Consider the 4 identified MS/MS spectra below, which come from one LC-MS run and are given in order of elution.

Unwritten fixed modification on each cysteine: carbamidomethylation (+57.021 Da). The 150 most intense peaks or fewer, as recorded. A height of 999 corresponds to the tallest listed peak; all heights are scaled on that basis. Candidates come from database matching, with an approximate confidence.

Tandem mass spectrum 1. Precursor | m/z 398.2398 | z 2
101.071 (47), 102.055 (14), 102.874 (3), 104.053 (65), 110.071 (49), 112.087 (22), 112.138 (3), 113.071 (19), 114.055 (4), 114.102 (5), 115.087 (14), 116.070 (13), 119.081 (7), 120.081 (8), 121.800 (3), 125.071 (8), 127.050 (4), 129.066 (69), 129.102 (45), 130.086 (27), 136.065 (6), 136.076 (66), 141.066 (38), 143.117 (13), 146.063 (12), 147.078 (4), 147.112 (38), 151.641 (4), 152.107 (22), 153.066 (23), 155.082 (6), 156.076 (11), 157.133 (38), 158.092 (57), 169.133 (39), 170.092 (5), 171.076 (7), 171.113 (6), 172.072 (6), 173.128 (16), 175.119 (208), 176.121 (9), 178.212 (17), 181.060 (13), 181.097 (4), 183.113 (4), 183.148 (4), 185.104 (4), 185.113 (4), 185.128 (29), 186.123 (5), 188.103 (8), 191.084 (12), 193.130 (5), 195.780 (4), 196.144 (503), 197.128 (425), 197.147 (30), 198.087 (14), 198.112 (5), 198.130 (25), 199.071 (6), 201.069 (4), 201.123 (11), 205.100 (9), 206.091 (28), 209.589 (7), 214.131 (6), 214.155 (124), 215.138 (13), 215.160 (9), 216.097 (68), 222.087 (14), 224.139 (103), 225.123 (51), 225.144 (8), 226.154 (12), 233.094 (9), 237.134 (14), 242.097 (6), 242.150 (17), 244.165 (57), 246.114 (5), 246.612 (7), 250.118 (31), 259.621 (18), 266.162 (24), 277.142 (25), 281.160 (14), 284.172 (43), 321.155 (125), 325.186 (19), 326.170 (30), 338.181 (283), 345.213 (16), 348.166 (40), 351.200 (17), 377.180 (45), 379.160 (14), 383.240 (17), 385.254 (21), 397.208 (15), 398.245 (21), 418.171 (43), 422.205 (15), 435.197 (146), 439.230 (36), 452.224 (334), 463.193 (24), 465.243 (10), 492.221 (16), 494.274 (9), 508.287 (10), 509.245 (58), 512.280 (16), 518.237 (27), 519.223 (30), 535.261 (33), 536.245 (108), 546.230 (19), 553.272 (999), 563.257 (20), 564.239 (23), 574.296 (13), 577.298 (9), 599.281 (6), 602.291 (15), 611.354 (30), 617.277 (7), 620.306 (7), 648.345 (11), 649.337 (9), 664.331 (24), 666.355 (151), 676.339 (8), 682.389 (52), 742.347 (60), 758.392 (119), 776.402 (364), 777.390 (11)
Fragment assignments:
102.055 imm(E)
110.071 imm(H)
129.102 y1-18
130.086 y1-17
147.112 y1
157.133 a2
185.128 b2
266.162 y2-18
284.172 y2
325.186 b6^2
383.240 y3
494.274 y4-18
512.280 y4
611.354 y5
682.389 y6
Putative IDs:
1. IAVEVHK | 85%
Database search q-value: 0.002

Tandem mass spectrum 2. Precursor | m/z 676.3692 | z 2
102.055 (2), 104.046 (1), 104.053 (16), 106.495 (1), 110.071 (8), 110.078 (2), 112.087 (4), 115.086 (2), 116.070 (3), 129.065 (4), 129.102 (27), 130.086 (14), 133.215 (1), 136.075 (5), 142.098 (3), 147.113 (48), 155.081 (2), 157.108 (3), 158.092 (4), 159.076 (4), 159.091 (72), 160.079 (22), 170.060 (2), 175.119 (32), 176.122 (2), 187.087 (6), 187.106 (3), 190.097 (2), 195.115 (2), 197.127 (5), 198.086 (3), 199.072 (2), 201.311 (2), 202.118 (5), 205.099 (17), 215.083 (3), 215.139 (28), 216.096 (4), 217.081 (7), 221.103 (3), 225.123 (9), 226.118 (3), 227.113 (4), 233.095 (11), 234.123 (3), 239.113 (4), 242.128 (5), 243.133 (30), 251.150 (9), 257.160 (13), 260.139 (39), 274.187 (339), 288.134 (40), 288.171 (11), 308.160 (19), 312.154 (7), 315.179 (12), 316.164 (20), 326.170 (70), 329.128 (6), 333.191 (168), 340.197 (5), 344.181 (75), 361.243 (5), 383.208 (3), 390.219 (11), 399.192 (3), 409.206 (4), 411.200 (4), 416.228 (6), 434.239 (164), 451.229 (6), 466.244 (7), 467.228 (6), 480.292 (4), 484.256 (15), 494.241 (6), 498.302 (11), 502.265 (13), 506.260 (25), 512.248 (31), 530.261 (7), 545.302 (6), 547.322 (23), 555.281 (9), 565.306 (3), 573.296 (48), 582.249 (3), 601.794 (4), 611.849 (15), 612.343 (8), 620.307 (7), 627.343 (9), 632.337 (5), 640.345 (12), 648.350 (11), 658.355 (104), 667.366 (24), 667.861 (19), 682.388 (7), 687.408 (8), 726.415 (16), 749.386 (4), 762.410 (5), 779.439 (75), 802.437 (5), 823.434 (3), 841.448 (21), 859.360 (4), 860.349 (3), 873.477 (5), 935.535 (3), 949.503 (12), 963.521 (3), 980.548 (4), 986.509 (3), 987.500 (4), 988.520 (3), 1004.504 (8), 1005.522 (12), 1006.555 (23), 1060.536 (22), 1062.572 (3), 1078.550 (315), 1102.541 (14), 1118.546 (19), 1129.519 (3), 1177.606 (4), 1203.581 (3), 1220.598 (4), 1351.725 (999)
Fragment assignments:
102.055 a1
112.087 imm(R-17)
157.108 y1-18
158.092 y1-17
175.119 y1
176.122 y1 iso1
199.072 b2-18
217.081 b2
257.160 y2-17
274.187 y2
312.154 b3-18
390.219 y7^2
409.206 internal-PPVD
506.260 internal-PPPVD
545.302 a5
573.296 b5
611.849 y11^2
667.366 parent-18^2
682.388 y6
749.386 b7-18
762.410 y7-17
779.439 y7
935.535 y8
963.521 b9
1060.536 b10-18
1078.550 b10
1351.725 parent
Putative IDs:
1. ESISRPPPVDVR | 90%
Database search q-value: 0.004

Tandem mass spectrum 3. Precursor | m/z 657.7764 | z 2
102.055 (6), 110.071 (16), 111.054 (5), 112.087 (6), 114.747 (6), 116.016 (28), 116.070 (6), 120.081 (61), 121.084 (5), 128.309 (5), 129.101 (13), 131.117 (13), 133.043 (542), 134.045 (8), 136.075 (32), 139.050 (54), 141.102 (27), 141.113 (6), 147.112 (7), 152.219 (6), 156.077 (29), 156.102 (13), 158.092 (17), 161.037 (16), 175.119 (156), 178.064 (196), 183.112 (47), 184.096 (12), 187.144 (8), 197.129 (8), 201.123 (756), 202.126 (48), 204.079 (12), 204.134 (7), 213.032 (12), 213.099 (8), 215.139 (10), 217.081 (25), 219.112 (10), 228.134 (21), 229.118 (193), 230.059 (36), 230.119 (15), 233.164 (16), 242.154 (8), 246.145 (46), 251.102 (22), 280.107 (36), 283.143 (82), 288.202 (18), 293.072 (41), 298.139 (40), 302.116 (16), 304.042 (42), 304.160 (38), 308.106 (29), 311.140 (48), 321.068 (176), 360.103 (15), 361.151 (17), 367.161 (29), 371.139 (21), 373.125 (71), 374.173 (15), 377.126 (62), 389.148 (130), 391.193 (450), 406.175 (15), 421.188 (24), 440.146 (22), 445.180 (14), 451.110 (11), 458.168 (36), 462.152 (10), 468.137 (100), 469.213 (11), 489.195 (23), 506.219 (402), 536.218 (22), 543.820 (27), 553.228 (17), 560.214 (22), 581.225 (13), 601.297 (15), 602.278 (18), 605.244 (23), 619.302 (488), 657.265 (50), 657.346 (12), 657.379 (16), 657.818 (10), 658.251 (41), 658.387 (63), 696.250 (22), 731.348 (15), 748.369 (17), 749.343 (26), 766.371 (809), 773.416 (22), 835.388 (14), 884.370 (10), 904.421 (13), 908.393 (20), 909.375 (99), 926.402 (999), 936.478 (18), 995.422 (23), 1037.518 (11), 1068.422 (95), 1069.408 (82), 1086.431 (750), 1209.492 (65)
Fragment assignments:
102.055 imm(E)
112.087 imm(R-17)
120.081 imm(F)
121.084 imm(F) iso1
133.043 imm(C(cam))
134.045 imm(C(cam)) iso1
158.092 y1-17
175.119 y1
201.123 a2
202.126 a2 iso1
217.081 internal-SE
229.118 b2
230.119 b2 iso1
293.072 internal-CC-28
304.160 y2
308.106 internal-CF
321.068 internal-CC
361.151 a3
371.139 b3-18
389.148 b3
391.193 y3
421.188 internal-CFL
468.137 internal-CCF
489.195 y4-17
506.219 y4
536.218 internal-CFLD
601.297 y5-18
602.278 y5-17
619.302 y5
696.250 b5
749.343 y6-17
766.371 y6
908.393 y7-18
909.375 y7-17
926.402 y7
1068.422 y8-18
1069.408 y8-17
1086.431 y8
Putative IDs:
1. DLCCFLDSER | 99%
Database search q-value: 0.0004

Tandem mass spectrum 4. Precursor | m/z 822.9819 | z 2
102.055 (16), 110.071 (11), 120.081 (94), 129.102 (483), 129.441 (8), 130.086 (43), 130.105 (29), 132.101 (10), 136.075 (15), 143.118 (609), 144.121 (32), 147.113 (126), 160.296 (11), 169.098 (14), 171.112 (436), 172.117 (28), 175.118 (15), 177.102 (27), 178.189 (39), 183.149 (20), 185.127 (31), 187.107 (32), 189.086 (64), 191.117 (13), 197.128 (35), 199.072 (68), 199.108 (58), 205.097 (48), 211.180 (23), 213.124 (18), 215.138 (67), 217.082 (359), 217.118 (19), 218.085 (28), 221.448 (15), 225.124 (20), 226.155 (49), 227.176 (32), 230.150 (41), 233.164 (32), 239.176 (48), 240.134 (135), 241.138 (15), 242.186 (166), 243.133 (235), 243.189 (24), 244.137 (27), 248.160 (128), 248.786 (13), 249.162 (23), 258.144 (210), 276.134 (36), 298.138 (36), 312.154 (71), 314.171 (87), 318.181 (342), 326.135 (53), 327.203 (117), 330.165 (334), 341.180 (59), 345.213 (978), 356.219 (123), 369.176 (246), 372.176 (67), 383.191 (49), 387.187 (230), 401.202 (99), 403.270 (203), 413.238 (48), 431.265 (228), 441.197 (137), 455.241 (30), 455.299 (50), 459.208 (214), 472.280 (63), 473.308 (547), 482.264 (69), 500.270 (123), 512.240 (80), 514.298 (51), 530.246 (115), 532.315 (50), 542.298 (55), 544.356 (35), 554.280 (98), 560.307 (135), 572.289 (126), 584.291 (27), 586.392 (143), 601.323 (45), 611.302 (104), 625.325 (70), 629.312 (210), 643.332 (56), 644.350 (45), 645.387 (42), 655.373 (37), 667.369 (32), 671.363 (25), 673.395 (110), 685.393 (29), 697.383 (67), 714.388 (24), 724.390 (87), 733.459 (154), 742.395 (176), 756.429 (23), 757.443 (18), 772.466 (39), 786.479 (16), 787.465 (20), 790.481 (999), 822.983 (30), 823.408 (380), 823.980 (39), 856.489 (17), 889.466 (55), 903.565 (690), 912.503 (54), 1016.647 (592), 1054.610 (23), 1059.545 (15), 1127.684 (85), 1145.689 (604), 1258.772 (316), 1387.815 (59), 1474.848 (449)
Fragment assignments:
102.055 imm(E)
120.081 imm(F)
129.102 y1-18
130.086 y1-17
130.105 y1-18 iso1
143.118 a2
144.121 a2 iso1
147.113 y1
169.098 internal-VS-18
171.112 b2
172.117 b2 iso1
177.102 internal-GF-28
187.107 internal-VS
189.086 internal-SE-28
199.072 internal-SE-18
199.108 internal-PT
205.097 internal-GF
215.138 internal-EL-28
217.082 internal-SE
218.085 internal-SE iso1
225.124 internal-EL-18
226.155 internal-KP
227.176 internal-LL
230.150 a3
240.134 b3-18
241.138 b3-18 iso1
242.186 internal-IK
243.133 internal-EL
243.189 internal-IK iso1
244.137 internal-EL iso1
248.160 y2
249.162 y2 iso1
258.144 b3
312.154 internal-SEL-18
318.181 internal-LGF
327.203 y3-18
330.165 internal-SEL
345.213 y3
356.219 internal-LEL
369.176 b4-18
372.176 internal-ELE
387.187 b4
413.238 internal-ELLG
431.265 internal-LLGF
455.299 y4-18
459.208 internal-SELE
473.308 y4
482.264 b5-18
500.270 b5
586.392 y5
601.323 a6
611.302 b6-18
629.312 b6
724.390 b7-18
733.459 y6
742.395 b7
772.466 y7-18
787.465 y14^2
790.481 y7
822.983 parent^2
903.565 y8
912.503 b9
1016.647 y9
1127.684 y10-18
1145.689 y10
1258.772 y11
1387.815 y12
1474.848 y13
Putative IDs:
1. AVSELELLGFIKPTK | 99%
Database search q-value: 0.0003

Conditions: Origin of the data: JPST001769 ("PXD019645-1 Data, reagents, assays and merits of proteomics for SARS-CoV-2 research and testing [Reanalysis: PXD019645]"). The digesting enzyme was trypsin. Data were collected on Orbitrap Fusion Lumos.